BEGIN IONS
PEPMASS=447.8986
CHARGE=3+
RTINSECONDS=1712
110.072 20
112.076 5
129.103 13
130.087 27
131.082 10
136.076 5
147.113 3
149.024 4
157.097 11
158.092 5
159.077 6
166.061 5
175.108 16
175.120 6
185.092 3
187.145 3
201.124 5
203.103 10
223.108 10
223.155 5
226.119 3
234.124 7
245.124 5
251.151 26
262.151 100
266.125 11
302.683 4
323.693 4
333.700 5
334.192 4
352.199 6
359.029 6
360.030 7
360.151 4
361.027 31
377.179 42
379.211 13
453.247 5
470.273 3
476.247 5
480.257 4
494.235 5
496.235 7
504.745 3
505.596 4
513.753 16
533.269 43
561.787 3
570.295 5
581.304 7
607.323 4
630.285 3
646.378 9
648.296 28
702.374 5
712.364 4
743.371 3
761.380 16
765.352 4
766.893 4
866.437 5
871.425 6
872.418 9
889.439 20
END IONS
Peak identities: y1 +R 175.12, y2 +S 262.15, y3 +D 377.18, y4 +V 476.25, y5 +G 533.27, y6 +D 648.30, y7 +L 761.38, y8 +Q 889.44, y9(2+) +H 513.75, y10(2+) +L 570.30, b2 +TT 203.10, b4 +LH 453.25, b5 +Q 581.30, b8 +LDG 866.44, y1-17 158.09, y2-17 245.12, y3-17 360.15, y6-18 630.29, y7-18 743.37, y8-18 871.43, y8-17 872.42, y9-18(2+) 504.75, y10-17(2+) 561.79, b2-18 185.09, a2 175.11, internal-GV-28 129.10, internal-GV 157.10, internal-LH-28 223.16, internal-LH 251.15, internal-HQ 266.13, internal-TLH 352.20, internal-LHQ 379.21, internal-TLHQ 480.26, internal-HQLD 494.24, imm H 110.07
Peptide call: TTLHQLDGVDSR (confidence 0.99)
Modifications: none | Elemental formula: C55H92N18O21 | Calculated monoisotopic mass: 1340.6684 Da | Share of listed intensity explained: 71% | Bond coverage: 10 of 11 | Protein: Protein inturned (INTU, Q9ULD6) | Taxon: Homo sapiens | Measured neutral mass: 1340.674 Da | Residues whose order the peaks leave open: none

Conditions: The sample comes from Homo sapiens. Cleaved with trypsin. Ion dissociation was performed by HCD.